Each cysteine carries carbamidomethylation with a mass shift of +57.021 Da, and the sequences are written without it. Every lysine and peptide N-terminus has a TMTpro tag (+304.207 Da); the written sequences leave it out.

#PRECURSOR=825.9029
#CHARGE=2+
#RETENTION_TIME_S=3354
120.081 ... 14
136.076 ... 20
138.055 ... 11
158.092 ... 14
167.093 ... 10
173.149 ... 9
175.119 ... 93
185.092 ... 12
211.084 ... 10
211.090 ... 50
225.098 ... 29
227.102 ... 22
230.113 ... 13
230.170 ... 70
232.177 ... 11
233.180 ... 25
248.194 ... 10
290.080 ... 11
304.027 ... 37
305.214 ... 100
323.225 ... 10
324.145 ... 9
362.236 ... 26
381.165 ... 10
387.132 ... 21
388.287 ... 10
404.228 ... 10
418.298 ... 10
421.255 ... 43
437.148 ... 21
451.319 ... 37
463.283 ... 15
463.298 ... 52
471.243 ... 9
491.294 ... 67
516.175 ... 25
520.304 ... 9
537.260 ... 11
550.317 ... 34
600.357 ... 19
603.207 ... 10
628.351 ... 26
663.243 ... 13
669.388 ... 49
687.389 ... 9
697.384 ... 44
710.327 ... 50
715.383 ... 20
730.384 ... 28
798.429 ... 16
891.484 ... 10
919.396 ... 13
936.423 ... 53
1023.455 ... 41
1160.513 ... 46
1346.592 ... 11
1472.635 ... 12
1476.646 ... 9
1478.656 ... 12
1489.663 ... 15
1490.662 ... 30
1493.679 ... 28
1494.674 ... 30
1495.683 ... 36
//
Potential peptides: {"WHSPECEFVR": "99%"}
Theoretical neutral mass: 1649.7945 Da; Precursor mass error: -2.0 ppm; Matched intensity: 47%; Backbone bonds with an ion: 6 of 9; Taxon: Rattus norvegicus; Precursor neutral mass: 1649.791 Da; Cleavage: one end was not made by the enzyme; Residues whose order the peaks leave open: P4-E5, C6-E7, F8-V9
Peaks accounted for: 175.119: y1, 421.255: y3, 710.327: y5, 936.423: y7, 1023.455: y8, 1160.513: y9, 491.294: b1, 628.351: b2, 715.383: b3, 471.243: b5^2, 158.092: y1-NH3, 404.228: y3-NH3, 919.396: y7-NH3, 463.298: a1, 600.357: a2, 687.389: a3, 387.132: internal PEC, 437.148: internal CEF, 516.175: internal PECE, 663.243: internal PECEF, 120.081: imm(F), 305.214: intact tag

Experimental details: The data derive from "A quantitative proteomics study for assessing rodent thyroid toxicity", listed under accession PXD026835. The sample was sourced from Rattus norvegicus. The sample: strain: Wistar (RjHan:WI), male; material: liver; fraction: 2. Enzyme: trypsin. These are HCD spectra acquired on Q Exactive HF.